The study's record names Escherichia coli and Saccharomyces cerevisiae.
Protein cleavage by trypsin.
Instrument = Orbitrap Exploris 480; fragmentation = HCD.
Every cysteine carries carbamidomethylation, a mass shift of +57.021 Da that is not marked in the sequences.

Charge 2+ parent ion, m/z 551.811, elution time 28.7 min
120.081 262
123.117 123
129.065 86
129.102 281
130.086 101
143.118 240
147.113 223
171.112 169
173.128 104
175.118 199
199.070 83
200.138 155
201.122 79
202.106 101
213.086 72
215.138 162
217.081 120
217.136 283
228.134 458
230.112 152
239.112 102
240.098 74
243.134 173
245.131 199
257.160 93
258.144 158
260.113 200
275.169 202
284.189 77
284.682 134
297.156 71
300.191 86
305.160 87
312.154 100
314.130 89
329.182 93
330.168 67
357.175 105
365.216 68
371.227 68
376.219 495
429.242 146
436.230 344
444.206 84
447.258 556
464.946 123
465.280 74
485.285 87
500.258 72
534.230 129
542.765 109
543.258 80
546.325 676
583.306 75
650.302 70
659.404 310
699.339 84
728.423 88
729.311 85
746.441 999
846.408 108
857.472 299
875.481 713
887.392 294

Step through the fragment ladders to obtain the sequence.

The precursor appears at m/z 551.811 with charge 2+; its neutral mass is 1101.607 Da.

y ions read from the C-terminal end; the starting point is water plus a proton (19.018):
y1 147.113: +128.095 = K
y2 275.169: +128.056 = Q
y3 376.219: +101.050 = T
y4 447.258: +71.039 = A
y5 546.325: +99.067 = V
y6 659.404: +113.079 = L/I
y7 746.441: +87.037 = S
y8 875.481: +129.040 = E
Gap from the last y ion to MH+: 227.13 = a gap that fits A + R, or L/I + N, or Q + V (order open)

b-ion ladder, read starting at the N-terminus, from a single proton (1.007):
b? 228.134: +227.127 = a gap that fits A + R, or L/I + N, or Q + V (order open)
b? 357.175: +129.041 = E
b? 444.206: +87.031 = S

Putting the steps together: [gap 227.127]ESLVATQK. This is not a full sequence. L = Leu or Ile.

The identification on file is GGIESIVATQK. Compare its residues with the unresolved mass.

Gap 227.127 -> GGI (227.127)
The peptide's calculated mass is 1101.603 Da.

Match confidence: high, 99%
Assignments: 129.102 (y1-18) | 130.086 (y1-17) | 143.118 (internal-GI-28) | 147.113 (y1) | 171.112 (internal-GI) | 173.128 (internal-SI-28) | 199.070 (internal-ES-18) | 200.138 (a3) | 201.122 (internal-SI) | 215.138 (internal-IE-28) | 217.081 (internal-ES) | 228.134 (b3) | 230.112 (internal-TQ) | 243.134 (internal-IE) | 257.160 (y2-18) | 258.144 (y2-17) | 275.169 (y2) | 300.191 (internal-SIV) | 312.154 (internal-IES-18) | 329.182 (a4) | 330.168 (internal-IES) | 357.175 (b4) | 365.216 (y7-17(2+)) | 371.227 (internal-SIVA) | 376.219 (y3) | 429.242 (y4-18) | 444.206 (b5) | 447.258 (y4) | 546.325 (y5) | 659.404 (y6) | 728.423 (y7-18) | 746.441 (y7) | 857.472 (y8-18) | 875.481 (y8)